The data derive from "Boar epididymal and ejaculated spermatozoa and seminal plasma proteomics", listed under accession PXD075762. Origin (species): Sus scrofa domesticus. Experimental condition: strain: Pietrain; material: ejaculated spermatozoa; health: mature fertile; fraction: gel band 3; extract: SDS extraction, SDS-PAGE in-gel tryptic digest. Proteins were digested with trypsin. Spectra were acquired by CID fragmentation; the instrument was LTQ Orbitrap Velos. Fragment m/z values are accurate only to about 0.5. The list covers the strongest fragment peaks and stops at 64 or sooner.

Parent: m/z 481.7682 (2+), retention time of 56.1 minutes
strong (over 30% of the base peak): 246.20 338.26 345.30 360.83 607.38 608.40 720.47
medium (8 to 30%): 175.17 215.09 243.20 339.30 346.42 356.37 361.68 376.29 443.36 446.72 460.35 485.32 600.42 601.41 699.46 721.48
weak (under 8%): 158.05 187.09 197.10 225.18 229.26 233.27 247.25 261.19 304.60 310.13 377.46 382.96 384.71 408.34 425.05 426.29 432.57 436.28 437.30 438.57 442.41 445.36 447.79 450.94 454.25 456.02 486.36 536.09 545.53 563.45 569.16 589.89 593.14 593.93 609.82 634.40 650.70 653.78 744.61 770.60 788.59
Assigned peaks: 175.17 (y1), 246.20 (y2), 345.30 (y3), 460.35 (y4), 607.38 (y5), 720.47 (y6), 360.83 (y6^2), 243.20 (b2), 356.37 (b3), 788.59 (b7), 229.26 (y2-NH3), 443.36 (y4-NH3), 225.18 (b2-H2O), 338.26 (b3-H2O), 485.32 (b4-H2O), 600.42 (b5-H2O), 699.46 (b6-H2O), 215.09 (a2), 601.41 (b5-H2O+i), 608.40 (y5+i), 721.48 (y6+i)
Best candidate: EILFDVAR [0.99]
Modified residues: none; Formula: C44H71N11O13; Calculated monoisotopic mass: 961.5233 Da; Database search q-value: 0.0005; Neutral mass: 961.522 Da